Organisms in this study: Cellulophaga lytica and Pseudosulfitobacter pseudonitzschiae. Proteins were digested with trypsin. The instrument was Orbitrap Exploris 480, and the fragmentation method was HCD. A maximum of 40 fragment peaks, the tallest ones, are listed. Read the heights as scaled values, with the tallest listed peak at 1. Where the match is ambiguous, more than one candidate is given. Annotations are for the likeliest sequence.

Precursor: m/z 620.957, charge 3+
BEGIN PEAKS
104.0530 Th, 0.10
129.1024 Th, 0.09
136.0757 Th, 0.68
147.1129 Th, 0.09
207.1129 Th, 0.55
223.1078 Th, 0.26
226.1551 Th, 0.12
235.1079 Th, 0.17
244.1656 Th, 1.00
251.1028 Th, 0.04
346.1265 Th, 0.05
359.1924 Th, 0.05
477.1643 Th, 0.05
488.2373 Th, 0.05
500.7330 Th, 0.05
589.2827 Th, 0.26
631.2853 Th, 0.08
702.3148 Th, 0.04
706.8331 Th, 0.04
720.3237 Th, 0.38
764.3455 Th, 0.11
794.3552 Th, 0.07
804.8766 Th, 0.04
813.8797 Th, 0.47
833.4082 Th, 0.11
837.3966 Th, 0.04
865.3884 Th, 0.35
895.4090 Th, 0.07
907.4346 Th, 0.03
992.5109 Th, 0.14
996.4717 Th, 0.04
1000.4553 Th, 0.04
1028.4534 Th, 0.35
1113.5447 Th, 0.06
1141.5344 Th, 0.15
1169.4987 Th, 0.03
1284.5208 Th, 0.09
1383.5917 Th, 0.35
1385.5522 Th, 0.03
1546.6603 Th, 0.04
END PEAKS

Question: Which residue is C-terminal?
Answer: It is lysine (K).

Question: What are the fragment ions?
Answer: 147.1129 [y1 +K] | 244.1656 [y2 +P] | 359.1924 [y3 +D] | 488.2373 [y4 +E] | 589.2827 [y5 +T] | 720.3237 [y6 +M] | 833.4082 [y7 +L] | 996.4717 [y8 +Y] | 706.8331 [y11^2+ +RME] | 764.3455 [y12^2+ +D] | 813.8797 [y13^2+ +V] | 895.4090 [y14^2+ +Y] | 235.1079 [b2 +AY] | 865.3884 [b7] | 1028.4534 [b8 +Y] | 1141.5344 [b9 +L] | 129.1024 [y1-H2O] | 226.1551 [y2-H2O] | 702.3148 [y6-H2O] | 804.8766 [y13-H2O^2+] | 207.1129 [a2] | 837.3966 [a7] | 1000.4553 [a8] | 1113.5447 [a9] | 346.1265 [internal-TED] | 477.1643 [internal-MTED] | 104.0530 [Imm-M] | 136.0757 [Imm-Y]

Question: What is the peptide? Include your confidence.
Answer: AYVDRMEYLMTEDPK (confidence 99%)

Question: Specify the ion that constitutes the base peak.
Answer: m/z 244.1656 is y2: the last 2 residues (PK), charge 1+.